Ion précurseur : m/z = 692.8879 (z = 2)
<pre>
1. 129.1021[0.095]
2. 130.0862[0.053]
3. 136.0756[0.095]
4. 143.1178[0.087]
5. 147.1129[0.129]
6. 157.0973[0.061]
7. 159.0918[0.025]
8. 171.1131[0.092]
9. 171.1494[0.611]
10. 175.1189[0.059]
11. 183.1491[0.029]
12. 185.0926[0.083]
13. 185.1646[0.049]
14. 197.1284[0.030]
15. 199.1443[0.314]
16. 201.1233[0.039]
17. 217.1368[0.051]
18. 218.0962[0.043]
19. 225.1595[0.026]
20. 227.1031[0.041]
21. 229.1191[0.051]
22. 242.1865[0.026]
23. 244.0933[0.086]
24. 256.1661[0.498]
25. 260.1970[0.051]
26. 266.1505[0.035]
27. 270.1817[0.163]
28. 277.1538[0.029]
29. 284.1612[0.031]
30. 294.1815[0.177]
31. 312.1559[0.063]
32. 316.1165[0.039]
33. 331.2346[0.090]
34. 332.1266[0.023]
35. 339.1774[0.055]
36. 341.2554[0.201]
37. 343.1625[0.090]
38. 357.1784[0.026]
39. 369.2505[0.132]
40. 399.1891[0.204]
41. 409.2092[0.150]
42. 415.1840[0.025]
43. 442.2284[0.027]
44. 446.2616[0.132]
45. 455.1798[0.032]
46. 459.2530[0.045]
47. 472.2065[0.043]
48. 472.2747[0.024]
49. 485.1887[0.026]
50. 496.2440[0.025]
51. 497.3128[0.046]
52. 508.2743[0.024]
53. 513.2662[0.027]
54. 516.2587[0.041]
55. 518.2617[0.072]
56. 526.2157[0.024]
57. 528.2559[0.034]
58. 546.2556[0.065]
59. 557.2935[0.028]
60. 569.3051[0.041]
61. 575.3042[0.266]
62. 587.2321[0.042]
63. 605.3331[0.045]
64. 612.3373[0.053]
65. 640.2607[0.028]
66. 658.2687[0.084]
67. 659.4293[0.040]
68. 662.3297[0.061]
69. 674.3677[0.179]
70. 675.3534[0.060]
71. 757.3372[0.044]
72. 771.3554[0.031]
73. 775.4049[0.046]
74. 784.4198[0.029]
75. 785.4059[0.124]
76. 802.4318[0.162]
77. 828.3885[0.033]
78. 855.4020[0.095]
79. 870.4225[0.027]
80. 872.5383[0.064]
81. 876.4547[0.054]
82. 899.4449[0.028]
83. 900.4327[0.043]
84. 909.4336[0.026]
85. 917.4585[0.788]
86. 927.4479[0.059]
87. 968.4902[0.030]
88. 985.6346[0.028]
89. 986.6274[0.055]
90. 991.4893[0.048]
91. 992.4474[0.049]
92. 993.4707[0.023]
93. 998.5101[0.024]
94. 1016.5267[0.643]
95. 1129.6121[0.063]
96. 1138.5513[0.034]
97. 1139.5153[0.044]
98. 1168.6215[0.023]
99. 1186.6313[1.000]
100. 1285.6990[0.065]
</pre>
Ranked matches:
1) VVGLVDQVEDALK	0.99
PTMs: none; Molecular formula: C61H105N15O21; Explained intensity: 69%; Backbone bonds with an ion: 12 of 12; Protein: Transcriptional coactivator p15 (PC4) C-terminal domain-containing protein (g.15157, A0A1B6F020); Position in protein: 88-100
Fragment assignments: {"147.1129": "y1 +K", "260.1970": "y2 +L", "331.2346": "y3 +A", "446.2616": "y4 +D", "575.3042": "y5 +E", "674.3677": "y6 +V", "802.4318": "y7 +Q", "917.4585": "y8 +D", "1016.5267": "y9 +V", "1129.6121": "y10 +L", "1186.6313": "y11 +G", "1285.6990": "y12 +V", "199.1443": "b2 +VV", "256.1661": "b3 +G", "369.2505": "b4 +L", "129.1021": "y1-18", "130.0862": "y1-17", "242.1865": "y2-18", "557.2935": "y5-18", "784.4198": "y7-18", "785.4059": "y7-17", "899.4449": "y8-18", "900.4327": "y8-17", "998.5101": "y9-18", "1168.6215": "y11-18", "171.1494": "a2", "341.2554": "a4", "143.1178": "int. GL-28", "157.0973": "int. VG", "171.1131": "int. GL", "201.1233": "int. VE-28", "229.1191": "int. VE", "244.0933": "int. DQ", "270.1817": "int. VGL", "316.1165": "int. EDA", "343.1625": "int. VDQ", "357.1784": "int. QVE", "415.1840": "int. VEDA", "442.2284": "int. VDQV", "472.2065": "int. DQVE"}

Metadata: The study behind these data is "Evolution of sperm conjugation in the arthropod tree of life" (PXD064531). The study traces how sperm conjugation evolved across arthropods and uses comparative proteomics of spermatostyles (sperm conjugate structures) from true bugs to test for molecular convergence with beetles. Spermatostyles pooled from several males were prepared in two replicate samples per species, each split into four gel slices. The proteins were cleaved with trypsin. Spectra from Orbitrap Fusion Lumos.